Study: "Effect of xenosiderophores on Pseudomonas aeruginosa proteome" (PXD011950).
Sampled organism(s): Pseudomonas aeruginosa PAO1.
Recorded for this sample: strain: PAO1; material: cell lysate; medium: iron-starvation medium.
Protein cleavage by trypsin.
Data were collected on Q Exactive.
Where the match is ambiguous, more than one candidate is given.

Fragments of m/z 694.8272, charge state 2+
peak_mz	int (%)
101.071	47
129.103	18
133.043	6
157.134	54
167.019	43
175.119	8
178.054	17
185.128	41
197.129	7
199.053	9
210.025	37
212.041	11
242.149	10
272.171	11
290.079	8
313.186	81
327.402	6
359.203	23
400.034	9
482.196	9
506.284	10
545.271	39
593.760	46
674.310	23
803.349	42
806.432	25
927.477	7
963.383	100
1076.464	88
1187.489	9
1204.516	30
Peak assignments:
* 175.12 = y1
* 272.17 = y2
* 359.20 = y3
* 545.27 = y5
* 674.31 = y6
* 803.35 = y7
* 963.38 = y8
* 482.20 = y8(2+)
* 1076.46 = y9
* 1204.52 = y10
* 185.13 = b2
* 313.19 = b3
* 1187.49 = y10-NH3
* 593.76 = y10-H2O(2+)
* 157.13 = a2
* 242.15 = internal IQ
* 290.08 = internal C(+57.02)E
* 101.07 = Q immonium
* 133.04 = C(cam) immonium
Suggested sequence: AIQLC(+57.02)EEGESPR
Posterior probability: 0.99
Mods: carbamidomethylation on C5; Chemical formula: C56H93N17O22S; Calculated mass: 1387.6402 Da; Error: -0.2 ppm; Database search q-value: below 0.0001; Protein match: Phosphate-specific transport system accessory protein PhoU homolog (phoU, Q51547); Protein positions: 114-125; Order not fixed by the main ion series: A1-I2, G8-E9